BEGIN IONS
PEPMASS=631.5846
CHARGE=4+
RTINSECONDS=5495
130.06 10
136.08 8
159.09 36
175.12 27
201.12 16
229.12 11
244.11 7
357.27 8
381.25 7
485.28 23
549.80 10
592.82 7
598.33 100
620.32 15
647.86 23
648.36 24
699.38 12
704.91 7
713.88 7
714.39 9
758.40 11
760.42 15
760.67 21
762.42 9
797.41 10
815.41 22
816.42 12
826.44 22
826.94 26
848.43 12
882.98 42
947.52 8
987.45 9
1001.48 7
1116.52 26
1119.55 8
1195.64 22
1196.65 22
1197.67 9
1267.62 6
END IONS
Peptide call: ELK(+28.03)ETEGWDIVPENK(+28.03)YFLTR (0.85)
Mods: dimethylation on K3 and dimethylation on K15 | Precursor error: +1.4 ppm | Explained intensity: 62% | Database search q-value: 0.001 | Order taken from the database: E1-E6, N14-K15, Y16-T19
Labelled peaks:
136.08 → imm(Y)
159.09 → imm(W)
175.12 → y1
201.12 → internal-DI-CO
229.12 → internal-DI
244.11 → internal-GW
381.25 → b3-H2O
485.28 → y7++
549.80 → y8++
598.33 → y9++
647.86 → y10++
648.36 → y10++ isotope
699.38 → y5
758.40 → b6
797.41 → b7-H2O
815.41 → b7
1001.48 → b8
1116.52 → b9
1195.64 → y9
1196.65 → y9 isotope

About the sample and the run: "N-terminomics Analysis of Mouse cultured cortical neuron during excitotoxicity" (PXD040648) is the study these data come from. The origin of the sample is Mus musculus. Recorded for this sample: strain: C57BL/6; material: primary cortical neurons (embryonic, 7 days in vitro); medium: neurobasal medium with B27; extract: N-terminal peptide enrichment (TAILS); fraction: fraction 2. The proteins were cleaved with trypsin. Instrument and fragmentation method: LTQ Orbitrap, HCD.